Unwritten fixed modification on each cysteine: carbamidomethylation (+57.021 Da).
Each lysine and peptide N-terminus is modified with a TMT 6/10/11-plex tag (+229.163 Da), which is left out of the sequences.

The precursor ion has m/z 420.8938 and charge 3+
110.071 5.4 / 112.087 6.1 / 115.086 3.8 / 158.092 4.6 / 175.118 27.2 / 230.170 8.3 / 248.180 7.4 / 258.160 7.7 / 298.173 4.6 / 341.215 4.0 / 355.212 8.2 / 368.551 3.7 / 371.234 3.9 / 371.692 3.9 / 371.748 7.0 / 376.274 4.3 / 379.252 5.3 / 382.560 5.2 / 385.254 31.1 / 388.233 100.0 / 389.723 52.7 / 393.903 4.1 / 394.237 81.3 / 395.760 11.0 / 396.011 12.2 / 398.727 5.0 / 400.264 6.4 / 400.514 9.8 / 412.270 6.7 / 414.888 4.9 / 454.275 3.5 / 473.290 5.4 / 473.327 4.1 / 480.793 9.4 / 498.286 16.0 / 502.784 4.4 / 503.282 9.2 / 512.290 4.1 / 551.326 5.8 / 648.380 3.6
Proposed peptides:
1. ERPPS[+79.9663]PLR	high
Modifications: phosphorylation on S5; Molecular formula: C49[13C]4H91N15[15N]O17P; Theoretical neutral mass: 1259.6590 Da; Error: +0.4 ppm; Explained intensity: 56%; Backbone bonds with an ion: 4 of 7; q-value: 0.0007; Organism: Danio rerio; Measured neutral mass: 1259.660 Da; Residues the ladder does not order: E1-R2, P6-L7
What each peak is:
175.118 → y1
385.254 → y3
258.160 → b2(2+)
355.212 → b4(2+)
158.092 → y1-NH3
454.275 → y4-H3PO4
551.326 → y5-H3PO4
648.380 → y6-H3PO4
498.286 → b2-NH3
298.173 → b3-NH3(2+)
389.723 → b5-H3PO4(2+)
388.233 → parent-H3PO4(3+)
414.888 → parent-H2O(3+)
112.087 → imm. R-NH3
230.170 → cleaved tag

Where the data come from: The sample was prepared from Danio rerio. The digestion used trypsin. Fragmentation was carried out by HCD, with Q Exactive Plus as the instrument.